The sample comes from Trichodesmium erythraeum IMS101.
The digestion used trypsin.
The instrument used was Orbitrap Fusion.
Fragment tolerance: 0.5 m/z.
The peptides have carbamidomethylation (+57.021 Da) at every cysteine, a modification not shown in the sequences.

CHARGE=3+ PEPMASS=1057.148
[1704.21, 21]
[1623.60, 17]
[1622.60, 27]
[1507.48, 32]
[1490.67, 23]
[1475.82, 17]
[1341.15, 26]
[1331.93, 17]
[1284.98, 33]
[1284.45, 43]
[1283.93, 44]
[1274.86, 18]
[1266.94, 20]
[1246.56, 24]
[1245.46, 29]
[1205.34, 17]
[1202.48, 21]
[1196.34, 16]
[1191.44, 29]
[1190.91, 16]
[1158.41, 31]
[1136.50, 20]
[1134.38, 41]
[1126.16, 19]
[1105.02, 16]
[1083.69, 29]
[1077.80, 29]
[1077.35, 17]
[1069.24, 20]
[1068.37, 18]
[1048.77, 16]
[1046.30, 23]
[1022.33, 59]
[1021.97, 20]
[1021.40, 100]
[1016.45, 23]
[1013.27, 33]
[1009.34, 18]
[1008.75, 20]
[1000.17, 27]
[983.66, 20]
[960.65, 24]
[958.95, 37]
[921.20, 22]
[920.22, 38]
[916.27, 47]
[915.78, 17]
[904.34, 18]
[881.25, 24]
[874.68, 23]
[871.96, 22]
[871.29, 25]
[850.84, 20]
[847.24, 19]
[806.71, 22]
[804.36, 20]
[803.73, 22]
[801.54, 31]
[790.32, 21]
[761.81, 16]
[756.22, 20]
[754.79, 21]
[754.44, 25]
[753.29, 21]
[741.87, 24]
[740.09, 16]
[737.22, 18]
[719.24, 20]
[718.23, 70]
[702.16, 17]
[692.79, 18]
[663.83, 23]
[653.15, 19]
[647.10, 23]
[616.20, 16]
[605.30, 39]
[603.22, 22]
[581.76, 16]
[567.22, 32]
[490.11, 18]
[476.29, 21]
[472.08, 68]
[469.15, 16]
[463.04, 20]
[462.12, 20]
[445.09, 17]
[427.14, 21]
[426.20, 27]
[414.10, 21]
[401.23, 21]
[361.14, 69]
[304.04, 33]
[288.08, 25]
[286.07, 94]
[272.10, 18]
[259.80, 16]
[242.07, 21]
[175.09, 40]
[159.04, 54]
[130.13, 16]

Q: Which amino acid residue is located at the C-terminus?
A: R = arginine.

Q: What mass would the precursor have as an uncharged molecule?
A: Multiplying (m/z − 1.00728) by 3 gives a neutral mass of 3168.422 Da.

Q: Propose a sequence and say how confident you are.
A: {"TTTWIWNLHADAHDFDSHTSDLEDVSR": "firm"}

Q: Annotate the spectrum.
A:
y1+ 175.09
y3+ 361.14
y4+ 476.29
y5+ 605.30
y6+ 718.23
y8+ 920.22
y9+ 1021.40
y10+ 1158.41
y11+ 1245.46
y13+ 1507.48
y13++ 754.44
y14+ 1622.60
y16++ 916.27
y18++ 1008.75
y19++ 1077.35
y20++ 1134.38
y21++ 1191.44
y22++ 1283.93
b3+ 304.04
b4+ 490.11
b5+ 603.22
b8+ 1016.45
b3-H2O+ 286.07
b4-H2O+ 472.08
b9-NH3+ 1136.50
a4+ 462.12
imm. W 159.04
y6+ 13C 719.24
y8+ 13C 921.20
y11+ 13C 1246.56
y14+ 13C 1623.60

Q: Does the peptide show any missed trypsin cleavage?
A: No.

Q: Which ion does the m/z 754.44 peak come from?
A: m/z 754.44 = y13++; the last 13 residues (FDSHTSDLEDVSR), charge 2+.

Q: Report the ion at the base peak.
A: m/z 1021.40 corresponds to y9+, i.e. the last 9 residues (TSDLEDVSR), charge 1+.